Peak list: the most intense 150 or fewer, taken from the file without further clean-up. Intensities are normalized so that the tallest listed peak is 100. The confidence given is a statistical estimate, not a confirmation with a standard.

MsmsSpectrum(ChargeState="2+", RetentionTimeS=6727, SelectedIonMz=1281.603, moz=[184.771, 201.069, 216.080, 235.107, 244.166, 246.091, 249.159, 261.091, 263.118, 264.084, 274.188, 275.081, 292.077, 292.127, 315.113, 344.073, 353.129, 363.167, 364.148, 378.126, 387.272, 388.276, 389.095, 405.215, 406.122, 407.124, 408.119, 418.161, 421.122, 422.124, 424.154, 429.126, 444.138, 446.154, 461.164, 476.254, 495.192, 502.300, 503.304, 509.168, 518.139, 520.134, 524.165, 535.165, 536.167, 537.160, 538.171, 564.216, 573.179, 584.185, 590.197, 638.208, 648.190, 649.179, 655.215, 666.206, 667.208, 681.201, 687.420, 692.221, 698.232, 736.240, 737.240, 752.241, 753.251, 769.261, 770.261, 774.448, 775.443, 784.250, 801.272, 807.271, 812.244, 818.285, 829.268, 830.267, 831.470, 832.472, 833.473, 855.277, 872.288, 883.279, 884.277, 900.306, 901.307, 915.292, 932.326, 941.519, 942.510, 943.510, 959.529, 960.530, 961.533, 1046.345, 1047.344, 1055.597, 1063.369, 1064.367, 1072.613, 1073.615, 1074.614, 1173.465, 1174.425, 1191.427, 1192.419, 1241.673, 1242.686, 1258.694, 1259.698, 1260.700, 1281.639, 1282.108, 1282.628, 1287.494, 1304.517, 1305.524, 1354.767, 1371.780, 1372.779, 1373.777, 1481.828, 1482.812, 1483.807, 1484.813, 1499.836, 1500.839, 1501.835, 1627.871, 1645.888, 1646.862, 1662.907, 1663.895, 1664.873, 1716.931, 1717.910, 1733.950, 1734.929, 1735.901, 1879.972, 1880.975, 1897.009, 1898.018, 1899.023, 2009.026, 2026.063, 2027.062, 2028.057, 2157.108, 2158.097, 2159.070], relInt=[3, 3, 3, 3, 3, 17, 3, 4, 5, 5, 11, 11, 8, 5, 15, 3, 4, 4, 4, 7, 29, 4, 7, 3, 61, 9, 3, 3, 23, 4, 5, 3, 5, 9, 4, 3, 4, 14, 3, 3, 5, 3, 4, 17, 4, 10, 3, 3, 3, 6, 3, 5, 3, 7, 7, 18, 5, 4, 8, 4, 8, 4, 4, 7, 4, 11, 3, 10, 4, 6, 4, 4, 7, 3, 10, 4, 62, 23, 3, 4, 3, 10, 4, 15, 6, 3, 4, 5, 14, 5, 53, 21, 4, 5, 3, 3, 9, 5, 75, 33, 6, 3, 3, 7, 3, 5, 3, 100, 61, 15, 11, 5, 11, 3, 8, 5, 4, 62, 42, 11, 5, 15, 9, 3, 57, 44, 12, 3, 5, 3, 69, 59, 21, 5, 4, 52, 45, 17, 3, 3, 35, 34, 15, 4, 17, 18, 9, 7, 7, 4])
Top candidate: MNC(cam)MEYAYQLWLQGSK(cam)DIVR (confidence 0.90)
Formula: C112H172N30O33S3
Intensity explained: 79%
Bond coverage: 17 of 19
Precursor neutral mass: 2561.191 Da
Residues the ladder does not order: M1-N2, V19-R20
Peaks accounted for: 274.188 [y2], 387.272 [y3], 502.300 [y4], 687.420 [y5], 774.448 [y6], 831.470 [y7], 959.529 [y8], 1072.613 [y9], 1258.694 [y10], 1371.780 [y11], 1499.836 [y12], 1662.907 [y13], 1733.950 [y14], 1897.009 [y15], 2026.063 [y16], 246.091 [b2], 406.122 [b3], 537.160 [b4], 666.206 [b5], 829.268 [b6], 900.306 [b7], 1063.369 [b8], 1191.427 [b9], 1304.517 [b10], 941.519 [y8-H2O], 942.510 [y8-NH3], 1055.597 [y9-NH3], 1241.673 [y10-NH3], 1481.828 [y12-H2O], 1482.812 [y12-NH3], 1645.888 [y13-NH3], 1879.972 [y15-NH3], 2009.026 [y16-NH3], 389.095 [b3-NH3], 520.134 [b4-NH3], 648.190 [b5-H2O], 649.179 [b5-NH3], 812.244 [b6-NH3], 883.279 [b7-NH3], 1046.345 [b8-NH3], 1287.494 [b10-NH3], 378.126 [a3], 509.168 [a4], 638.208 [a5], 801.272 [a6], 235.107 [int YA], 261.091 [int ME], 264.084 [int C(cam)M-CO], 275.081 [int NC(cam)], 292.077 [int C(cam)M], 363.167 [int AYQ], 405.215 [int YQL], 421.122 [int C(cam)ME], 424.154 [int MEY], 476.254 [int AYQL], 495.192 [int MEYA], 535.165 [int NC(cam)ME], 584.185 [int C(cam)MEY], 388.276 [y3 isotope], 407.124 [b3 isotope], 422.124 [int C(cam)ME isotope], 503.304 [y4 isotope], 536.167 [int NC(cam)ME isotope], 667.208 [b5 isotope], 830.267 [b6 isotope], 832.472 [y7 isotope], 833.473 [y7 2nd isotope], 884.277 [b7-NH3 isotope], 901.307 [b7 isotope], 943.510 [y8-NH3 isotope], 960.530 [y8 isotope], 961.533 [y8 2nd isotope], 1047.344 [b8-NH3 isotope], 1064.367 [b8 isotope], 1073.615 [y9 isotope], 1074.614 [y9 2nd isotope], 1242.686 [y10-NH3 isotope], 1259.698 [y10 isotope], 1260.700 [y10 2nd isotope], 1305.524 [b10 isotope], 1372.779 [y11 isotope], 1373.777 [y11 2nd isotope], 1483.807 [y12-NH3 isotope], 1484.813 [y12-NH3 2nd isotope], 1500.839 [y12 isotope], 1501.835 [y12 2nd isotope], 1880.975 [y15-NH3 isotope], 1898.018 [y15 isotope], 1899.023 [y15 2nd isotope], 2027.062 [y16 isotope], 2028.057 [y16 2nd isotope]

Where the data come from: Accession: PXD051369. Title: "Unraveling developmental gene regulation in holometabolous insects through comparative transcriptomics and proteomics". Biological source: Bombyx mori. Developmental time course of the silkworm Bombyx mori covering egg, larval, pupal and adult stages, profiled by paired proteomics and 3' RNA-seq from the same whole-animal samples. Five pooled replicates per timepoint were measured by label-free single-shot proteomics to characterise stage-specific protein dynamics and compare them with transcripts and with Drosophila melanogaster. Sample conditions: material: whole animal; time: egg, freshly laid (white); stage: egg. Digest: trypsin. The measurements used Orbitrap Exploris 480 as the mass spectrometer and HCD for fragmentation.